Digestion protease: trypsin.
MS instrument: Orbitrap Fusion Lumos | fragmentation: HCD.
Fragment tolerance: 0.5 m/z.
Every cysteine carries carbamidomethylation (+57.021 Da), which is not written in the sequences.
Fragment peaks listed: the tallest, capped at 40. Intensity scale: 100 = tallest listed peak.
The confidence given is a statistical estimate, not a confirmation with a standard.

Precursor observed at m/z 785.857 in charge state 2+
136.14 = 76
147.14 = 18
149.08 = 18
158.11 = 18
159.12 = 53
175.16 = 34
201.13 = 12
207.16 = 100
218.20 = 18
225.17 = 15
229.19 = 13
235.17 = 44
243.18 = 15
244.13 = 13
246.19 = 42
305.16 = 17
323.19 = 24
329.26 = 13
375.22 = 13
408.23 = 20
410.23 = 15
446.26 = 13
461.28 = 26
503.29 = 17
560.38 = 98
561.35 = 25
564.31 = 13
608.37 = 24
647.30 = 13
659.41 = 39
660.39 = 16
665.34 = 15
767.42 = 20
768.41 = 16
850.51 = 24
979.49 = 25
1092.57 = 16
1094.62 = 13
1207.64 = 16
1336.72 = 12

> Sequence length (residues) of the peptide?
Length: 13 residues.

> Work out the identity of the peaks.
y_1 at 147.14, y_2 at 218.20, y_4 at 461.28, y_5 at 608.37, y_7 at 850.51, y_8 at 979.49, y_9 at 1092.57, y_10 at 1207.64, y_11 at 1336.72, b_2 at 235.17, y_2-NH3 at 201.13, y_3-H2O at 329.26, a_2 at 207.16, a_5 at 564.31, Y immonium at 136.14

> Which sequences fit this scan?
AYEDLENQFNEAK, 0.99

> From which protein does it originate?
Uncharacterized protein (Tb11.01.2310, Q383M5), residues 180 to 192.

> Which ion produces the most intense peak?
The signal at m/z 207.16 corresponds to a_2, namely the first 2 residues (AY), charge 1+, minus CO.

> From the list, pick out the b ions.
b2.